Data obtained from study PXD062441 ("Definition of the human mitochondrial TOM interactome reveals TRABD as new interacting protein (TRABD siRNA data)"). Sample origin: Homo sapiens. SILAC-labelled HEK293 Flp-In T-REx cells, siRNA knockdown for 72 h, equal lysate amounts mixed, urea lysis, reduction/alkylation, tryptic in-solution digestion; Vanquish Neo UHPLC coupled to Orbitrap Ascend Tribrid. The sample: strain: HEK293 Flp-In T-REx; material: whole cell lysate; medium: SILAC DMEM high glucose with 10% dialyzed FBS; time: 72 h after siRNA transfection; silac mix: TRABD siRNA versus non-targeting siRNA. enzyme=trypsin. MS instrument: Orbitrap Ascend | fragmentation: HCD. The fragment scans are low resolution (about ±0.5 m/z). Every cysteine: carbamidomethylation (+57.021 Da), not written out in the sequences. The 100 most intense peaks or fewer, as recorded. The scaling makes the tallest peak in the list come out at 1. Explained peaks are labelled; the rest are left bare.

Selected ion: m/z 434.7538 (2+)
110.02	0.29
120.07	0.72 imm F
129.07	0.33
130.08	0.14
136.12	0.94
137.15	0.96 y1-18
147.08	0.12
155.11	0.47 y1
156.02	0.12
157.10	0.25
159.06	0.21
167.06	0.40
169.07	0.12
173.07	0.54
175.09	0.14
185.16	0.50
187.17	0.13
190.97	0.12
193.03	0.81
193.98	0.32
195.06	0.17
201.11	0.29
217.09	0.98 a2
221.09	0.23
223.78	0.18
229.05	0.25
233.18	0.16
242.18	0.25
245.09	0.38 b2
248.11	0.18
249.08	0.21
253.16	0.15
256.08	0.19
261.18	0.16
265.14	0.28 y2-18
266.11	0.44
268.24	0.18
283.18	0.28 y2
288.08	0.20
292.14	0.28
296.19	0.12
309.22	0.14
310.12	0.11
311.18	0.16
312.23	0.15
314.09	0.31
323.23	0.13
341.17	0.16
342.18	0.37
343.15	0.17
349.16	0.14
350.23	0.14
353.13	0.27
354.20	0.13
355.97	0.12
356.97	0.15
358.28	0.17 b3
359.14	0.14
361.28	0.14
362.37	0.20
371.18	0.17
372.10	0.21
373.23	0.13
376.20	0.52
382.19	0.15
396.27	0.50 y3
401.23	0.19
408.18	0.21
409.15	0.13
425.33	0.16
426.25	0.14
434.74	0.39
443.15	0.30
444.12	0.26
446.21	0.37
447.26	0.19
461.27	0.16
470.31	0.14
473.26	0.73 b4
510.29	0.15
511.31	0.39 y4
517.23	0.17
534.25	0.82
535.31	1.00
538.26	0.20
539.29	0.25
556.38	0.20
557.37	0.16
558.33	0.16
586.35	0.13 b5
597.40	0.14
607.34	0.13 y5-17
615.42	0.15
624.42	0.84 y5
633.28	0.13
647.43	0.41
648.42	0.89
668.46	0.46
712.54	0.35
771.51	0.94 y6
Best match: PFLDIQK[+8.0142]
Probability: 0.99
Monoisotopic mass: 867.4946 Da
Intensity explained: 27%
Bond coverage: 6 of 6
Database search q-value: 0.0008
Stretches of unproven order: none